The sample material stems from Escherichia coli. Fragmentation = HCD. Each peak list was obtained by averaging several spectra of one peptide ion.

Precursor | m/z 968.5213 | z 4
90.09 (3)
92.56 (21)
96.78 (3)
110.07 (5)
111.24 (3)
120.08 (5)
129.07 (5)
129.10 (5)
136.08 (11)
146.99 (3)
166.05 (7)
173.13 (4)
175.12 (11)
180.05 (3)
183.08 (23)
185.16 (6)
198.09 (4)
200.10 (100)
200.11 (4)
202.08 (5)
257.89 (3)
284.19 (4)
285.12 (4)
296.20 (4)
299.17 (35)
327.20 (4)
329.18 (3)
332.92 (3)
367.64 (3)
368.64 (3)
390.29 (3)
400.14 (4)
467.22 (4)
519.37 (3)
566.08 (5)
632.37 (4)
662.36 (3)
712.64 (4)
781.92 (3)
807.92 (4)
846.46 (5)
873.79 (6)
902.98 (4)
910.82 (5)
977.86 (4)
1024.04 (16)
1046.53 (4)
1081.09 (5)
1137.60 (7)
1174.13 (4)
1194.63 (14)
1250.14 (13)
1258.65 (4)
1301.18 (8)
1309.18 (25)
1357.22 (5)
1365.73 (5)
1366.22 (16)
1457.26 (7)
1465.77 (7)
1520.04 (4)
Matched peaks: 200.10 b2+ | 299.17 b3+ | 1309.18 y24++ | 183.08 b2-NH3+ | 1024.04 y19++ | 1194.63 y22++ | 1250.14 y23-NH3++ | 175.12 y1+ | 1137.60 y21++ | 1465.77 y27++ | 1457.26 y27-NH3++ | 1357.22 y25-NH3++ | 910.82 y25+++ | 202.08 int NS | 1365.73 y25++ | 1258.65 y23++ | 902.98 y17++ | 632.37 y6+ | 327.20 int VIN | 329.18 int INT | 781.92 y15++
Sequence: AQVINTNSLSLITQNNINKNQSALSSSIERLSSGLR, probability 90%
Mods: none; Theoretical neutral mass: 3870.0559 Da; Cleavages seen: 13 of 35; Protein match: Flagellin (fliC, P04949); Position in protein: 2-37; Organism: Escherichia coli; Residues the ladder does not order: A1-Q2, I4-L9, S10-L11, N16-I17, N18-K19, N20-Q21, S22-R30, L31-L35